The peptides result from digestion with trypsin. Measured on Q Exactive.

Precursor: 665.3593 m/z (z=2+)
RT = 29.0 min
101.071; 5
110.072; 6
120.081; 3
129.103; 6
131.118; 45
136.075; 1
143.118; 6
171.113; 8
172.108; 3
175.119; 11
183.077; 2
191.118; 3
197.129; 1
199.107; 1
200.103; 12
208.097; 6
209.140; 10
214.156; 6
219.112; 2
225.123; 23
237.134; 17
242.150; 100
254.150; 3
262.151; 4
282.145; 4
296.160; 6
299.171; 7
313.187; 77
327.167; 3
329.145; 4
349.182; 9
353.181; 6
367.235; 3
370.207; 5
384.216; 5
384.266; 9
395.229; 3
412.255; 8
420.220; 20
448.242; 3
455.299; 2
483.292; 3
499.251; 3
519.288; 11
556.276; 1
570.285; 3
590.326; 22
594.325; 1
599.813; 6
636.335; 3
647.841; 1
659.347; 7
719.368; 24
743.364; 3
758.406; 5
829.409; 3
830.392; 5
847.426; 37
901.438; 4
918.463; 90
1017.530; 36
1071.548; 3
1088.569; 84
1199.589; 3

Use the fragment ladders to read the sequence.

The precursor ion at m/z 665.3593 carries charge 2+, so its neutral mass is 1328.704 Da.

The y ladder begins at 19.018 (water plus a proton) and is read from the C-terminus:
y1 175.119: +156.101 = R
y2 262.151: +87.032 = S
y3 349.182: +87.031 = S
y4 420.220: +71.038 = A
y5 519.288: +99.068 = V
y6 590.326: +71.038 = A
y7 719.368: +129.042 = E
y8 847.426: +128.058 = Q
y9 918.463: +71.037 = A
y10 1017.530: +99.067 = V
y11 1088.569: +71.039 = A
Taking the last y ion from MH+ leaves 241.14 = a gap, perhaps L/I + Q

b ladder as read from the N-terminus, with a proton (1.007) as the base:
b2 242.150: +241.143 = a gap, perhaps L/I + Q
b3 313.187: +71.037 = A
b4 412.255: +99.068 = V
b5 483.292: +71.037 = A

Together the steps give <241.143>AVAQEAVASSR, with each open stretch written as its mass.

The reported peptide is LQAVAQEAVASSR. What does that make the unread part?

The gap of 241.143 is LQ, calculated 241.143.
Its calculated mass is 1328.705 Da, and the precursor gives 1328.704.

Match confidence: almost certain, 99%
Labelled peaks: 175.119 = y1; 262.151 = y2; 349.182 = y3; 420.220 = y4; 519.288 = y5; 590.326 = y6; 719.368 = y7; 847.426 = y8; 918.463 = y9; 1017.530 = y10; 1088.569 = y11; 242.150 = b2; 313.187 = b3; 412.255 = b4; 483.292 = b5; 829.409 = y8-H2O; 830.392 = y8-NH3; 901.438 = y9-NH3; 1071.548 = y11-NH3; 599.813 = y12-H2O(2+); 225.123 = b2-NH3; 296.160 = b3-NH3; 395.229 = b4-NH3; 594.325 = b6-NH3; 214.156 = a2; 455.299 = a5; 143.118 = internal AV-CO; 171.113 = internal AV; 172.108 = internal QA-CO; 200.103 = internal QA; 299.171 = internal QAV; 329.145 = internal AQE; 370.207 = internal QAVA; 101.071 = imm(Q)